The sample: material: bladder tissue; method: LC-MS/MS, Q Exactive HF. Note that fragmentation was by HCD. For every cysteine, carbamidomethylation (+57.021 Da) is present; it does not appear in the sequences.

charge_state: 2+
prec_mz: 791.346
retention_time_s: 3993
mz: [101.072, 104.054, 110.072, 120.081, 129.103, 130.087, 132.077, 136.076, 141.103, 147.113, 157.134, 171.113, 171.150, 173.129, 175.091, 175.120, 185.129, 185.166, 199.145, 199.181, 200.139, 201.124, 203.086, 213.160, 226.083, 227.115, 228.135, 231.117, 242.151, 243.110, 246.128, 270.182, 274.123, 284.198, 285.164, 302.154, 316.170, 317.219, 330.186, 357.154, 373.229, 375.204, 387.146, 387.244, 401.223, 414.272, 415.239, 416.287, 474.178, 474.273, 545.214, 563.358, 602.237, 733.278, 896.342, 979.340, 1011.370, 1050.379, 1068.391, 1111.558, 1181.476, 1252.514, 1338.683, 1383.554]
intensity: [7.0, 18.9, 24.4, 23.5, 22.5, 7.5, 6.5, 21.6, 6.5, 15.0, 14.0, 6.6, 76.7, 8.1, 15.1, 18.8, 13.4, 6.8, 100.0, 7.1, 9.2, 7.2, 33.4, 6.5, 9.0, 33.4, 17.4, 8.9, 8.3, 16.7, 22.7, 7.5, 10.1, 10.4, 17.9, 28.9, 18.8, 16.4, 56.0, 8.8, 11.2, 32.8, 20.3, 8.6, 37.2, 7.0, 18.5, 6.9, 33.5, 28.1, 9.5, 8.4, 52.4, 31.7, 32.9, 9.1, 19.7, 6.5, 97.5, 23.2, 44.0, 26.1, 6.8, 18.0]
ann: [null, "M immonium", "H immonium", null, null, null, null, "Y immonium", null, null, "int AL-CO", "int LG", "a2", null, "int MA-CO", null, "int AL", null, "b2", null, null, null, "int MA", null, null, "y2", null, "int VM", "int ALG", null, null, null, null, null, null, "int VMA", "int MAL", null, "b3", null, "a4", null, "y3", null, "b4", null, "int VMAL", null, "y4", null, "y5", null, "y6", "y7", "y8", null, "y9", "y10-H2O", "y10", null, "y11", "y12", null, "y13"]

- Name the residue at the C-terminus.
  Residue: alanine (A).

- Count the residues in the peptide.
  A total of 15 residues.

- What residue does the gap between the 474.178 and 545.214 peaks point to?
  A difference of 71.036 is observed; it matches alanine (A), residue mass 71.037.

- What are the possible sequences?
  1. VVMALGDYMGASCHA, confident, 99%